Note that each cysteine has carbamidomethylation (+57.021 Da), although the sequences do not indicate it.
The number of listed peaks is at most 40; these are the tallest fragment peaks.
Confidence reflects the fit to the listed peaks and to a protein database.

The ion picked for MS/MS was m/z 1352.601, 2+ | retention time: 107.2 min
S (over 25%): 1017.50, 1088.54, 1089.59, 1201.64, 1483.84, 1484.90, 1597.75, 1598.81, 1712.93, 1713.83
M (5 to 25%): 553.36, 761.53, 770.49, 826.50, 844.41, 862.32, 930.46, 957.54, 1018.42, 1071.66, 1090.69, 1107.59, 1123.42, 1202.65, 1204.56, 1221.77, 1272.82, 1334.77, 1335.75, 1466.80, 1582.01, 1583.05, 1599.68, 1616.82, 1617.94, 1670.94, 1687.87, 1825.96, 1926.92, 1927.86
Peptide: QSMLGGGFTIDNPNAIASCGCGSSFR - very high
Mods: only the fixed ones; Elemental formula: C111H174N34O39S3; Monoisotopic mass: 2703.1840 Da; Share of listed intensity explained: 86%; Bond coverage: 13 of 25; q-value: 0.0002; Protein: Uncharacterized protein SufA (sufA, O32113); Position in protein: 84-109; Order not fixed by the main ion series: Q1-L4, G5-F8, P13-N14, G20-C21, G22-R26
Assignments:
y10+: 1088.54
y14+: 1483.84
y15+: 1597.75
y9+: 1017.50
y10+ iso1: 1089.59
y15+ iso1: 1598.81
y16+: 1712.93
y11+: 1201.64
y14+ iso1: 1484.90
y16+ iso1: 1713.83
y12+: 1272.82
y9+ iso1: 1018.42
y8+: 930.46
y18+ iso1: 1927.86
y11+ iso1: 1202.65
y18+: 1926.92
y22++: 1123.42
b12+: 1221.77
y17+: 1825.96
y7+: 770.49
b11+: 1107.59
b17-NH3+: 1670.94
b17+: 1687.87
y5+: 553.36
b16+: 1616.82
b12-NH3+: 1204.56
b8-NH3+: 761.53
y10-NH3+: 1071.66
y14-NH3+: 1466.80

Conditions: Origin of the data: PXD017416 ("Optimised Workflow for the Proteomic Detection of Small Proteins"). Species of origin: Bacillus subtilis subsp. subtilis str. 168. Conditions of this sample: strain: 168 trp+; material: cells; extract: trypsin digest; method: LTQ Orbitrap Elite, CID. Peptides were generated by digestion with trypsin. Frag. method: CID. MS2 resolution: low (0.5 m/z tolerance).